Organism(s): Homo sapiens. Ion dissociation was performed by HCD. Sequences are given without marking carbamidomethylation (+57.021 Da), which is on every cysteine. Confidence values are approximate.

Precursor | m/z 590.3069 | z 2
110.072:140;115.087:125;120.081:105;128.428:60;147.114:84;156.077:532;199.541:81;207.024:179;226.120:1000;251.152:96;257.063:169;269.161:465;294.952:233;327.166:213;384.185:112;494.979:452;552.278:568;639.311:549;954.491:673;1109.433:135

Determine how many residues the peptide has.
Its length is 11 residues.

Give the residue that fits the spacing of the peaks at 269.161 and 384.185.
The difference is 115.024, which corresponds to aspartate (D), residue mass 115.027.

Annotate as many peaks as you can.
156.08 (y1 +H), 269.16 (y2 +L), 384.19 (y3 +D), 552.28 (y5 +PA), 639.31 (y6 +S), 954.49 (y9 +TTI), 226.12 (b2 +PQ), 327.17 (b3 +T), 251.15 (y2-H2O), 110.07 (imm H)

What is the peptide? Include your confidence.
* PQTTISPADLH [almost certain]

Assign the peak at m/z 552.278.
That's y5 at m/z 552.278, in other words the last 5 residues (PADLH), charge 1+.

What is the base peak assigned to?
For m/z 226.120, the assignment is b2: the first 2 residues (PQ), charge 1+.

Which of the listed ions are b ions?
b2 and b3.